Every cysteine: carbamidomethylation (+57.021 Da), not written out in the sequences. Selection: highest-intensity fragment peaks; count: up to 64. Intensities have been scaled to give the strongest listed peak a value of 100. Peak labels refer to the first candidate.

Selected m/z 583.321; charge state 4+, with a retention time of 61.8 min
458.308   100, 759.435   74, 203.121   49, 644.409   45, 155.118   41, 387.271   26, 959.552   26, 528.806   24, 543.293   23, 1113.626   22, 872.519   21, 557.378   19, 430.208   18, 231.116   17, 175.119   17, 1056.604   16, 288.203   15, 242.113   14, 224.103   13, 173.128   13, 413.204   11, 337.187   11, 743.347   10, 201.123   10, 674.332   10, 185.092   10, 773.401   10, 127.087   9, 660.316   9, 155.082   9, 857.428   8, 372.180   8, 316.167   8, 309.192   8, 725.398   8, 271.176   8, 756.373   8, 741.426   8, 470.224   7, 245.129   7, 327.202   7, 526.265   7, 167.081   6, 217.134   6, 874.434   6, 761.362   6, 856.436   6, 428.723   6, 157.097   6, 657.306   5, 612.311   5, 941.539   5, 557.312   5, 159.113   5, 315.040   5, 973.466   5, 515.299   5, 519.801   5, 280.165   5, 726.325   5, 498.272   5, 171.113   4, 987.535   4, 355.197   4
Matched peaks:
175.119 → y1 +R
288.203 → y2 +L
387.271 → y3 +V
458.308 → y4 +A
557.378 → y5 +V
644.409 → y6 +S
759.435 → y7 +D
872.519 → y8 +I
959.552 → y9 +S
1056.604 → y10 +P
528.806 → y10++
1113.626 → y11 +G
557.312 → y11++
231.116 → b2 +VM
660.316 → b6
773.401 → b7 +L
271.176 → y2-NH3
741.426 → y7-H2O
941.539 → y9-H2O
519.801 → y10-H2O++
756.373 → b7-NH3
973.466 → b9-H2O
203.121 → a2
127.087 → int. GP-CO
155.082 → int. GP
157.097 → int. PS-CO
167.081 → int. PS-H2O
171.113 → int. LG
173.128 → int. SL-CO
185.092 → int. PS
201.123 → int. SL
217.134 → int. PF-CO
224.103 → int. GPS-H2O
242.113 → int. GPS
245.129 → int. PF
316.167 → int. PFA
355.197 → int. LGPS
413.204 → int. PSID
430.208 → int. PFAN
543.293 → int. PFANL
674.332 → int. PFANLM
Candidate: VMPFANLMSLLGPSIDSVAVLR
Conf.: very strong, 99%
Could also be: none in contention
Modifications: none
Theoretical neutral mass: 2329.2538 Da
Bonds covered: 14 of 21
Species: Homo sapiens
Measured neutral mass: 2329.255 Da
Residues whose order the peaks leave open: V1-M2, P3-N6, M8-L11

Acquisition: Taxonomy: Homo sapiens. Proteins were digested with trypsin. Fragmentation used: HCD.